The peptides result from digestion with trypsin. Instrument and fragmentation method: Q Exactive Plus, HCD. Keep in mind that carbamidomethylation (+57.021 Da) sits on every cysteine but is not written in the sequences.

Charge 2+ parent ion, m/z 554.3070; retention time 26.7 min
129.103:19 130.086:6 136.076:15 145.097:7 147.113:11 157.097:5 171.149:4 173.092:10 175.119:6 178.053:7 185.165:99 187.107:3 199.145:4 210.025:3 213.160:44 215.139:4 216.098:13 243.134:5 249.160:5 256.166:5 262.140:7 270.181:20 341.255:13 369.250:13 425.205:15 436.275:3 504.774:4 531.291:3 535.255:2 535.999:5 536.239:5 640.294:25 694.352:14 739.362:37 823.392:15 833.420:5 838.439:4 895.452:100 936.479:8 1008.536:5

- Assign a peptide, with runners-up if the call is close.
  #1 VIGVVSQYDK | near certain

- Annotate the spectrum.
  y1-18 (129.10) | y1-17 (130.09) | immonium Y (136.08) | y1 (147.11) | int. GV (157.10) | int. VV-28 (171.15) | a2 (185.17) | int. VS (187.11) | int. VV (199.15) | b2 (213.16) | int. SQ (216.10) | int. GVV (256.17) | y2 (262.14) | b3 (270.18) | a4 (341.26) | b4 (369.25) | y3 (425.21) | y9^2+ (504.77) | y4-18 (535.26) | y4-17 (536.24) | y5 (640.29) | y6 (739.36) | y7 (838.44) | y8 (895.45) | y9 (1008.54)

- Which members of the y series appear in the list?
  y1, y2, y3, y5, y6, y7, y8 and y9.

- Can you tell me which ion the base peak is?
  The signal at m/z 895.452 is annotated y8: the last 8 residues (GVVSQYDK), charge 1+.

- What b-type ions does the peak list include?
  b2, b3 and b4.